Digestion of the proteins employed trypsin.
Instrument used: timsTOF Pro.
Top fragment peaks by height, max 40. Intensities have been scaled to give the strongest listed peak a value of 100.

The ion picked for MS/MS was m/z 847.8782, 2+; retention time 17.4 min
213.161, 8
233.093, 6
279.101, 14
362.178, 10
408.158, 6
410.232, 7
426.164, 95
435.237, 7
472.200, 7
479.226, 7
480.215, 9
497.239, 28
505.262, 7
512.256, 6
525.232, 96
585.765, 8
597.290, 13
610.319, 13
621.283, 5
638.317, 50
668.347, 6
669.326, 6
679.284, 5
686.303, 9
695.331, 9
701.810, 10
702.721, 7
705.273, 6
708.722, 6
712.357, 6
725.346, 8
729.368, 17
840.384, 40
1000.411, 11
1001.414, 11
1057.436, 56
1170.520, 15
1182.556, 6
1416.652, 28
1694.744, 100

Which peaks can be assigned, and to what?
m/z 597.290: y_5
m/z 725.346: y_7 +GA
m/z 840.384: y_8 +D
m/z 1000.411: y_9 +C[+57.0215]
m/z 1057.436: y_10 +G
m/z 1170.520: y_11 +I
m/z 585.765: y_11^2
m/z 1416.652: y_13 +FV
m/z 279.101: b_2 +YD
m/z 426.164: b_3 +F
m/z 525.232: b_4 +V
m/z 638.317: b_5 +I
m/z 695.331: b_6 +G
m/z 408.158: b_3-H2O
m/z 497.239: a_4
m/z 610.319: a_5
m/z 1694.744: prec
m/z 213.161: int. VI
m/z 1001.414: y_9 M+1

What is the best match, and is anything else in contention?
YDFVIGC[+57.0215]DGAYSATR
Reliability: 0.99